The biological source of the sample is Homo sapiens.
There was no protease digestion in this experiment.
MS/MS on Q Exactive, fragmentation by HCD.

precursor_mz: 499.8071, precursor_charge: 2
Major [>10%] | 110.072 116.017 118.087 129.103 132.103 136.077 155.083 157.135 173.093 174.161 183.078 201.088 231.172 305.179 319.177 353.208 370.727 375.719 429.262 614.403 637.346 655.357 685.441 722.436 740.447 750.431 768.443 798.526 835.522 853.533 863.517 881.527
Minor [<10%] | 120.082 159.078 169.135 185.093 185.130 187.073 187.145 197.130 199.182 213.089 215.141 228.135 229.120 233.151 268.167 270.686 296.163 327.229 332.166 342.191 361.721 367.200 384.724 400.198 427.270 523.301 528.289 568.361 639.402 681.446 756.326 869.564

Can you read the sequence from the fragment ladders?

Given a precursor m/z of 499.8071 and a charge of 2+, the neutral mass equals 997.600 Da.

y series, reading in from the C-terminus, initial value water plus a proton (19.018):
y1 118.087: +99.069 = V
y2 231.172: +113.085 = L/I
y ion 614.403: +383.231 = an unread stretch
y ion 685.441: +71.038 = A
y ion 798.526: +113.085 = L/I
y ion 869.564: +71.038 = A
Final y -> MH+: 129.04 = E

b ladder, starting at 1.007 for a proton, read from the N-terminus:
b2 201.088: +200.081 = a mass that would fit A + E, or C + P
b ion 655.357: +454.269 = an unread stretch
b ion 768.443: +113.086 = L/I
b ion 881.527: +113.084 = L/I
From the last b ion to the whole peptide (MH+ - H2O): 99.07 = V

Between the cleavages of b 655.357 and y 614.403, by the precursor mass: 270.15 = a mass that would fit N + R

Reading, N- to C-terminus: EALA<270.15>LLV (unresolved stretches are given as masses). Read L as L or I.

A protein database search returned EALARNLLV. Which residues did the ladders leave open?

The gap of 270.15 is RN, calculated 270.144.
Calculated mass 997.592 Da; observed 997.600 Da.

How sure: 0.99
Fragment matches:
118.087  y1
157.135  internal-AL-CO
173.093  a2
183.078  b2-H2O
185.130  internal-AL
201.088  b2
228.135  internal-NL
231.172  y2
296.163  b3-H2O
319.177  b6-H2O(2+)
342.191  internal-ARN
367.200  b4-H2O
375.719  b7-H2O(2+)
384.724  b7(2+)
523.301  b5-H2O
614.403  y5
637.346  b6-H2O
655.357  b6
685.441  y6
740.447  a7
750.431  b7-H2O
768.443  b7
798.526  y7
853.533  a8
863.517  b8-H2O
869.564  y8
881.527  b8